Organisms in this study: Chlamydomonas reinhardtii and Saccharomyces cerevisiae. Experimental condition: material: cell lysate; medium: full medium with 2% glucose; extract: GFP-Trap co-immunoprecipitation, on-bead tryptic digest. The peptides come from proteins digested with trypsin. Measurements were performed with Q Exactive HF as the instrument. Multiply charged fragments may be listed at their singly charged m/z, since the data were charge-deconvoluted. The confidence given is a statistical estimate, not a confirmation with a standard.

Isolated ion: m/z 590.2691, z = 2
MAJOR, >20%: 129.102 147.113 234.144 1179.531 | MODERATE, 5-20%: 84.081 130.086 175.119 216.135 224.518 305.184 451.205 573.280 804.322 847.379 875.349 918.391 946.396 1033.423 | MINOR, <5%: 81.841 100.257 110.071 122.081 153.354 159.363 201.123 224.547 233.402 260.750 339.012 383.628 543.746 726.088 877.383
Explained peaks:
147.113	y1
234.144	y2
305.184	y3
804.322	b6
875.349	b7
946.396	b8
1033.423	b9
129.102	y1-H2O
130.086	y1-NH3
216.135	y2-H2O
1179.531	precursor
84.081	Imm-K-NH3
ID: RMEEEEAASK (confidence 0.90)
Mods: none; Elemental formula: C46H78N14O20S; Calculated monoisotopic mass: 1178.5238 Da; Intensity explained: 75%; Bonds covered: 4 of 9; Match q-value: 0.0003; From protein: tRNA pseudouridine synthase 1 (PUS1, Q12211); Position in protein: 513-522; Protein's organism: Saccharomyces cerevisiae; Precursor neutral mass: 1178.524 Da